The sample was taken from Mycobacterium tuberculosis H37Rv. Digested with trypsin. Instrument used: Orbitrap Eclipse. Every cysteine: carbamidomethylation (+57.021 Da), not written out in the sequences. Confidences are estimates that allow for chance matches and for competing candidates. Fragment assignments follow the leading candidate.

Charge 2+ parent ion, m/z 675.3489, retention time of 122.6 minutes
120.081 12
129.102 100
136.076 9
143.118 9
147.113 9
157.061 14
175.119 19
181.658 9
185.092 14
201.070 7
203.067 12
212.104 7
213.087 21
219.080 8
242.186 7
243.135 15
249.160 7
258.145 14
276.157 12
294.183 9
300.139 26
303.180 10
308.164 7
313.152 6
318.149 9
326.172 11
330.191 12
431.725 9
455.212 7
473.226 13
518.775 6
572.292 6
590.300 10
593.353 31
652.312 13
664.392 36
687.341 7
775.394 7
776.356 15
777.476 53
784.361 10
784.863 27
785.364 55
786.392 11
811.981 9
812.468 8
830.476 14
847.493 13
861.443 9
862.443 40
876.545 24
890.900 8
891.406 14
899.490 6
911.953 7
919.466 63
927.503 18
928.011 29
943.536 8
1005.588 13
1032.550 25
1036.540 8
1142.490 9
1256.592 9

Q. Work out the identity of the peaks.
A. y1 = 175.119, y6 = 652.312, y8 = 862.443, y8²⁺ = 431.725, y9 = 919.466, y10 = 1032.550, b2 = 219.080, b3 = 318.149, b2-H2O = 201.070, b3-H2O = 300.139, imm. F = 120.081

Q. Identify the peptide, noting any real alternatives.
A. MSVLGPLGESFGR
Chance of being right: 0.99

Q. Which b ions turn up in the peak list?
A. b2 and b3.

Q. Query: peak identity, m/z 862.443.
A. Peak m/z 862.443 -> y8: the last 8 residues (PLGESFGR), charge 1+.